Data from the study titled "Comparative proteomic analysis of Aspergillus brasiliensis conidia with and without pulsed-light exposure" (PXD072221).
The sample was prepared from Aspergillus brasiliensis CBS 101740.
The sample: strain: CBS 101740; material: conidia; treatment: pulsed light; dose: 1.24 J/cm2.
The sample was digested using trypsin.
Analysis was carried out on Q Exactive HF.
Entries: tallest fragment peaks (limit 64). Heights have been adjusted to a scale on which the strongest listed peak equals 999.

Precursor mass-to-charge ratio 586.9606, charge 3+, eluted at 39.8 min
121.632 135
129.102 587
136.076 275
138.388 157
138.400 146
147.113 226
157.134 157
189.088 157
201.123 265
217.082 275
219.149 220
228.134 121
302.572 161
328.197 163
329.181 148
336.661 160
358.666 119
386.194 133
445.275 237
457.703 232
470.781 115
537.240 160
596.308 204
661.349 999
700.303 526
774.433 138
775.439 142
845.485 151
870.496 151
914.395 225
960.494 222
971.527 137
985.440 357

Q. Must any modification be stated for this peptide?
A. Nope.

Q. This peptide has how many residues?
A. Length: 16 residues.

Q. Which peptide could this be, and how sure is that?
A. VGHENYVDAISEVQAK
Chance of being right: 0.99

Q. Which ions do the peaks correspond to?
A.
* 129.10 = a2
* 136.08 = imm. Y
* 147.11 = y1
* 189.09 = int. SE-28
* 201.12 = y2-17
* 217.08 = int. SE
* 228.13 = int. VQ
* 328.20 = y3-18
* 329.18 = y3-17
* 445.28 = y4
* 457.70 = b8^2
* 537.24 = b5
* 661.35 = y6
* 700.30 = b6
* 774.43 = y7
* 914.40 = b8
* 960.49 = y9
* 985.44 = b9

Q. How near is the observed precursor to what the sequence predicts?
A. The calculated m/z equals 586.9601; accordingly, the error equals +0.9 ppm.

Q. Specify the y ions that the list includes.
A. y1, y4, y6, y7 and y9.